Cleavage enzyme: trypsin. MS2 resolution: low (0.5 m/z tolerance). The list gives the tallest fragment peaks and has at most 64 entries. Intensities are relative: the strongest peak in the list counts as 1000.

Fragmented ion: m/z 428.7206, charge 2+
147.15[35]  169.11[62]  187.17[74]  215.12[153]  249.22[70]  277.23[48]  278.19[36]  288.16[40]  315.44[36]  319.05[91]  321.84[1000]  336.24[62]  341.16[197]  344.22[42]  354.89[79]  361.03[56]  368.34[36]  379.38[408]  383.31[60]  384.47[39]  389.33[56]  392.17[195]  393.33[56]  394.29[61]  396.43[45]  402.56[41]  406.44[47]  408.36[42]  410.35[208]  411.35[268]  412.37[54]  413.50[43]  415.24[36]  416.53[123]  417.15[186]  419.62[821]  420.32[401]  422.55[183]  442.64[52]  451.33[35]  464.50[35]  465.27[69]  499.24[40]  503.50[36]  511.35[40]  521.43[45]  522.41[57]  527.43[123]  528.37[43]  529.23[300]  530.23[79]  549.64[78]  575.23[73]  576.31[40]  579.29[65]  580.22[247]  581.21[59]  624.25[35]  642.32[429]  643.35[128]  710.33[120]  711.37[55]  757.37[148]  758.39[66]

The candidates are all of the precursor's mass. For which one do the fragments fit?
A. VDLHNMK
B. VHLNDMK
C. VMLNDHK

Selected: A, VDLHNMK.

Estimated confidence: 0.99
Fragment annotation:
y1+: 147.15
a2+: 187.17
b2+: 215.12
y2+: 278.19
y5++: 321.84
y6++: 379.38
y3+: 392.17
y3+ 13C: 393.33
precursor-H2O++: 419.62
b4+: 465.27
y4+: 529.23
y4+ 13C: 530.23
b5+: 579.29
y5+: 642.32
y5+ 13C: 643.35
b6+: 710.33
b6+ 13C: 711.37
y6+: 757.37
y6+ 13C: 758.39